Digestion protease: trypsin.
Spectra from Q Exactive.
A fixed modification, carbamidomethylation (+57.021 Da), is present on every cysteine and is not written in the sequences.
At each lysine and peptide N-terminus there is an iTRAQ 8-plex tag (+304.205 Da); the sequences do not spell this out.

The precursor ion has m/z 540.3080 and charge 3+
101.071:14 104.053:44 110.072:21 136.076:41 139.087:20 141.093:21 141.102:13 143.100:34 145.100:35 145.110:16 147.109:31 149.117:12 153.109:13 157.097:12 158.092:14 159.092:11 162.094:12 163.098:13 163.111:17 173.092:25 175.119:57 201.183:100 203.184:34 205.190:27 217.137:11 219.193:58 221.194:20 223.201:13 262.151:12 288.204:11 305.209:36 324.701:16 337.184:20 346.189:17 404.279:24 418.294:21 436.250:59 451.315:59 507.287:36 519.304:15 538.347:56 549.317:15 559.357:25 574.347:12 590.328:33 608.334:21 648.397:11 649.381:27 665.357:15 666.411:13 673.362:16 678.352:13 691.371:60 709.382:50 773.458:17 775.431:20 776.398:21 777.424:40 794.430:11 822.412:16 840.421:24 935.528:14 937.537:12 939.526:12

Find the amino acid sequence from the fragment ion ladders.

The precursor's neutral mass is 1617.902 Da, given m/z 540.3080 and charge 3+.

y-ion ladder, read starting at the C-terminus, from H2O plus a proton (19.018):
y1 451.315: +432.297 = K(+304.21)
y2 538.347: +87.032 = S
y3 666.411: +128.064 = Q
From: last y ion; to: whole peptide (MH+); difference: 952.50 = a gap that this step does not resolve

b series read N-terminus first; origin at a proton (1.007):
b1 436.250: +435.243 = M with the terminal +304.21
b2 507.287: +71.037 = A
b3 608.334: +101.047 = T
b4 709.382: +101.048 = T
b5 840.421: +131.039 = M

b 840.421 plus y 666.411 differs from the neutral mass plus two protons by 113.08 = L/I

The matching peptide is MATTMIQSK; 1617.904 Da is its calculated mass. The steps do not tell L from I, so the letters chosen there are not shown by the ladders.

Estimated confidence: 0.99
Assigned peaks: 691.371: b4-H2O | 451.315: y1 | 436.250: b1 | 538.347: y2 | 709.382: b4 | 104.053: Imm-M | 507.287: b2 | 305.209: whole tag | 590.328: b3-H2O | 649.381: y3-NH3 | 840.421: b5 | 608.334: b3 | 324.701: y3-H2O^2 | 822.412: b5-H2O | 101.071: Imm-Q | 666.411: y3 | 648.397: y3-H2O